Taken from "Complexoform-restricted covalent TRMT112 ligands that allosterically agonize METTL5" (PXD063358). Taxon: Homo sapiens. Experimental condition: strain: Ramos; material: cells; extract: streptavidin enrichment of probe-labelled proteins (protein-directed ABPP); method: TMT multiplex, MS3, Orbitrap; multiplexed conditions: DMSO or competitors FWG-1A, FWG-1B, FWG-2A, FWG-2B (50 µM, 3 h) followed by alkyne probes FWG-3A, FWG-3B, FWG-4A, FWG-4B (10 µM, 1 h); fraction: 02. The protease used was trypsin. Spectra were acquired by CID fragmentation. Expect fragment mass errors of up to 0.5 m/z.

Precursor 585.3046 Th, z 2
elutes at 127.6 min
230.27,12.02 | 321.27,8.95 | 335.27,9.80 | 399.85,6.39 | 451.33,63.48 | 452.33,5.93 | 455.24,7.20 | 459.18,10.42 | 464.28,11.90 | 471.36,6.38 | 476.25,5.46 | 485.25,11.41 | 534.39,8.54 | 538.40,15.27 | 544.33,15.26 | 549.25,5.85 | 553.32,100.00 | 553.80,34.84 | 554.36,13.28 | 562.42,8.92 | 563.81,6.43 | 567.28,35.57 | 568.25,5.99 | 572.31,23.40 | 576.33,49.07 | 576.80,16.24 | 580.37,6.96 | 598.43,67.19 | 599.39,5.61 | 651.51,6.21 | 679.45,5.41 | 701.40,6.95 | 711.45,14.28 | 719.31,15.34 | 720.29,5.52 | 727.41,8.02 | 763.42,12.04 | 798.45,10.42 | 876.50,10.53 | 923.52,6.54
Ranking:
1. AEEEIM(ox)K(tmtpro) - 98%
Modifications: oxidation on M6 and a TMTpro tag on K7
Molecular formula: C43[13C]7H85N9[15N]2O18S
Mass error: -2.0 ppm
Intensity explained: 43%
Bond coverage: 4 of 6
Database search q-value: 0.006
Protein's organism: Homo sapiens
Neutral mass: 1168.595 Da
Order not fixed by the main ion series: A1-E2
Fragment ions: 451.33 y1 | 452.33 y1 13C | 459.18 b4 | 476.25 y5-18^2 | 485.25 y5^2 | 572.31 b5 | 576.33 prec-18^2 | 580.37 y2-18 | 598.43 y2 | 599.39 y2 13C | 701.40 b6-18 | 711.45 y3 | 719.31 b6 | 720.29 b6 13C